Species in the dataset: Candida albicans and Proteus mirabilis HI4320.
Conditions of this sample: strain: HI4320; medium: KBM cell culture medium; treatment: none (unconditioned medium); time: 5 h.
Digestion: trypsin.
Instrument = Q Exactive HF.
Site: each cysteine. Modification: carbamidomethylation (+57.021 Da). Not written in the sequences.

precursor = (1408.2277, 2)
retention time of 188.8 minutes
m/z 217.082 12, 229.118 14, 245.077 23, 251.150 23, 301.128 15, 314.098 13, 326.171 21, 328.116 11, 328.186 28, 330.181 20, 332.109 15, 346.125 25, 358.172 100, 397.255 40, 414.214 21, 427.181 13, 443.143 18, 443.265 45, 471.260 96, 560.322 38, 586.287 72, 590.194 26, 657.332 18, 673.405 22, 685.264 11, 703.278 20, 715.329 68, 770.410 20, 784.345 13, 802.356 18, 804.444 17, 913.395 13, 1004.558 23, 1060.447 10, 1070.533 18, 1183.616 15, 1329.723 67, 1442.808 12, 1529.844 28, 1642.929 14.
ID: [Gln->pyro-Glu]-QFVIDESEELLSLPLDSLMLYHLK, very strong, 99%
PTMs: cyclisation to pyroglutamate on the N-terminus
Elemental formula: C130H203N27O40S
Mass error: +0.3 ppm
Share of listed intensity explained: 87%
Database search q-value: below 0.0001
Source protein: Conjugal transfer protein (taxB, B1VJ57)
Position in protein: 300-323
Order taken from the database: Q1-V3, P14-D16, S17-L18, H22-K24
Fragment matches: [(358.172, "b3"), (471.260, "b4"), (586.287, "b5"), (715.329, "b6"), (1329.723, "y11"), (443.265, "a4"), (397.255, "y3"), (560.322, "y4"), (1529.844, "y13"), (328.186, "int(VID)"), (346.125, "int(ESE)"), (1004.558, "y8"), (251.150, "int(HL)"), (245.077, "int(DE)"), (673.405, "y5"), (326.171, "int(PLD)"), (414.214, "int(LYH)"), (330.181, "a3"), (657.332, "int(PLDSLM)"), (802.356, "b7"), (804.444, "y6"), (301.128, "int(YH)"), (332.109, "int(DES)"), (229.118, "int(ID)"), (1642.929, "y14"), (913.395, "b8-H2O"), (784.345, "b7-H2O"), (314.098, "int(DES-H2O)"), (217.082, "int(ES)"), (1442.808, "y12"), (328.116, "int(ESE-H2O)"), (1060.447, "b9")]